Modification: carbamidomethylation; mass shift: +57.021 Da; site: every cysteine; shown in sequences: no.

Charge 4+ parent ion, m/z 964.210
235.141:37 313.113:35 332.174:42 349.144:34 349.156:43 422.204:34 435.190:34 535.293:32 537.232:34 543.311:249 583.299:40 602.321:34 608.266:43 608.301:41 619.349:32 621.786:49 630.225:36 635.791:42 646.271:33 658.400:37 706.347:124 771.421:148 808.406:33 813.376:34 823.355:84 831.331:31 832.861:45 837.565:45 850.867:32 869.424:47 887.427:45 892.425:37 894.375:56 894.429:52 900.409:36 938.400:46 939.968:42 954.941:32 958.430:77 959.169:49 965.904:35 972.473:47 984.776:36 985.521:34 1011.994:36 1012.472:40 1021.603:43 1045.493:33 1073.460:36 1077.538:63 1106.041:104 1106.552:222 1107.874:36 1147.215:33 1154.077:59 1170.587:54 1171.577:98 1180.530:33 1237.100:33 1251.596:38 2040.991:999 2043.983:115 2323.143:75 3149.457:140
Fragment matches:
- 543.311: y5
- 771.421: y7
- 972.473: y18^2+
- 2040.991: y19
- 1077.538: y20^2+
- 1106.041: y21^2+
- 1251.596: y23^2+
- 706.347: b7
- 894.429: b9
- 1180.530: b12
- 1011.994: y19-H2O^2+
- 1012.472: y19-NH3^2+
- 435.190: int YVDG
- 1106.552: y21^2+ isotope
Best candidate: GTYVDGITSGNDATYQGIPATTHDEASFNVDIPLADK
Certainty: highly likely
Monoisotopic mass: 3852.7966 Da; Bond coverage: 10 of 36; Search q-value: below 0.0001; Protein's organism: Flavobacterium johnsoniae; Precursor neutral mass: 3852.811 Da

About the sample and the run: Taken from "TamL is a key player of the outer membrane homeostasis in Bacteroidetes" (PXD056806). The sample analysed here came from Flavobacterium johnsoniae. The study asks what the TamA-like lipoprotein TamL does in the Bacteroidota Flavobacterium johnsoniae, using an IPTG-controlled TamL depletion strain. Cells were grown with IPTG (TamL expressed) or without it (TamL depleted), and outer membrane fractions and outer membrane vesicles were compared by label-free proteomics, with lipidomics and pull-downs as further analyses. Sample details: medium: CYE medium. Cleaved with trypsin. Spectra from timsTOF Pro.